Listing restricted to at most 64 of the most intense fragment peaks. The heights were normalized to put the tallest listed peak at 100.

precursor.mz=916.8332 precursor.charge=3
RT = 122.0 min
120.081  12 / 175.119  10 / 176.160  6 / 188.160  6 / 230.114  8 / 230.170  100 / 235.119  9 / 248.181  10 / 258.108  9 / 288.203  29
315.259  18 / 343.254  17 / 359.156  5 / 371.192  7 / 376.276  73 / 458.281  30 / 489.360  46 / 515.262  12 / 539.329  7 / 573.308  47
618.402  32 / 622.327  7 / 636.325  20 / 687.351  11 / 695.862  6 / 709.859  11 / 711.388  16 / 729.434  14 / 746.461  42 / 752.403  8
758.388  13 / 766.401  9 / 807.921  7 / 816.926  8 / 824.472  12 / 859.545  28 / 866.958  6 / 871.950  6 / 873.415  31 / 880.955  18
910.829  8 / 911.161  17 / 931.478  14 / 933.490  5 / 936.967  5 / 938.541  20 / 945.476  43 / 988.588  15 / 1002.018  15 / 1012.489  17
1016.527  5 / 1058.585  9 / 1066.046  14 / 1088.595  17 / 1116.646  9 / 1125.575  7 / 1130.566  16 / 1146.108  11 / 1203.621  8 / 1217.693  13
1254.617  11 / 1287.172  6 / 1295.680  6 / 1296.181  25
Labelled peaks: y1 +K(tmt) (376.276), y2 +L (489.360), y3 +E (618.402), y4 +Q (746.461), y5 +I (859.545), y6 +E (988.588), y7 +Q (1116.646), y8 +T (1217.693), y13^2 (938.541), y16^2 +NAD (1088.595), y17^2 +D (1146.108), y18^2 +D (1203.621), b1 +(tmt)-I (343.254), b2 +D (458.281), b3 +D (573.308), b4 +N (687.351), b5 +A (758.388), b6 +D (873.415), b7^2 +R (515.262), b9^2 +IE (636.325), b10^2 +F (709.859), b11^2 +L (766.401), b12^2 +T (816.926), b13^2 +Q (880.955), b14^2 +E (945.476), b15^2 +I (1002.018), b16^2 +Q (1066.046), b17^2 +E (1130.566), y4-17 (729.434), b7-17 (1012.489), b8-17 (1125.575), b9-17 (1254.617), b12-18^2 (807.921), b13-18^2 (871.950), b14-17^2 (936.967), a1 (315.259), precursor-18^3 (910.829), precursor-17^3 (911.161), int(TQ) (230.114), int(QE) (258.108), int(TQE) (359.156), int(QEI) (371.192), immonium F (120.081), tag ion (230.170)
Possible peptides:
#1 (tmt)-IDDNADRIEFLTQEIQELK(tmt) | near certain, 99%
Formula: C115[13C]8H200N28[15N]2O40 | Calculated mass: 2747.4747 Da | Precursor mass error: +1.1 ppm | Matched intensity: 81% | Bonds covered: 17 of 18 | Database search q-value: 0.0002 | Neutral mass: 2747.478 Da | Order taken from the database: I8-E9

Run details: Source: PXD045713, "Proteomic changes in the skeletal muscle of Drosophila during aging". The sample comes from Drosophila melanogaster. The digestion used trypsin. Recorded with HCD fragmentation (instrument: Orbitrap Fusion).